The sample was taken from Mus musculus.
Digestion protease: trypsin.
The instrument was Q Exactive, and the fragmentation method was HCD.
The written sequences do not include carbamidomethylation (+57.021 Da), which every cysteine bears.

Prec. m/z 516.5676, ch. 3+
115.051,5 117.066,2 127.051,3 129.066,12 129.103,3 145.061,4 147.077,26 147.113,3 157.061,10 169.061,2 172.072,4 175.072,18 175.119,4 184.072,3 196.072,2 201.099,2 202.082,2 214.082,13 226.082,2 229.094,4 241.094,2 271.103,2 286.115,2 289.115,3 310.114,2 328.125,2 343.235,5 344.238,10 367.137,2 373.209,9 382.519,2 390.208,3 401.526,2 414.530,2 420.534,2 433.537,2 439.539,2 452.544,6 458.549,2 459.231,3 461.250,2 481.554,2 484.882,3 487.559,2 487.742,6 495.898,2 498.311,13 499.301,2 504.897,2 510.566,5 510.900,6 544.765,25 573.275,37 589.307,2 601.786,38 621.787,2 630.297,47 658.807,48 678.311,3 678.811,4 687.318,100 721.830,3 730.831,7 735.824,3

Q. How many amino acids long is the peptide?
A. Peptide length = 20 residues.

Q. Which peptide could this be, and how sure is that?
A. SSGGGGGGGGGDRGAAGASR - confident

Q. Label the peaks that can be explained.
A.
115.051	int(GG)
117.066	int(SG-CO)
127.051	int(SG-H2O)
129.066	int(GA)
145.061	int(SG)
147.077	a2
157.061	b2-H2O
172.072	int(GGG)
175.072	b2
175.119	y1
184.072	int(SGG-H2O)
202.082	int(SGG)
214.082	b3-H2O
229.094	int(GGGG)
271.103	b4-H2O
289.115	b4
328.125	b5-H2O
373.209	y8 2+
390.208	y4
439.539	y17 3+
458.549	y18 3+
459.231	y10 2+
461.250	y5
487.559	y19 3+
487.742	y11 2+
510.566	prec-H2O 3+
510.900	prec-H2O 3+ M+1
544.765	y13 2+
573.275	y14 2+
589.307	y7
601.786	y15 2+
621.787	y16-NH3 2+
630.297	y16 2+
658.807	y17 2+
678.311	y18-H2O 2+
678.811	y18-NH3 2+
687.318	y18 2+
721.830	y19-H2O 2+
730.831	y19 2+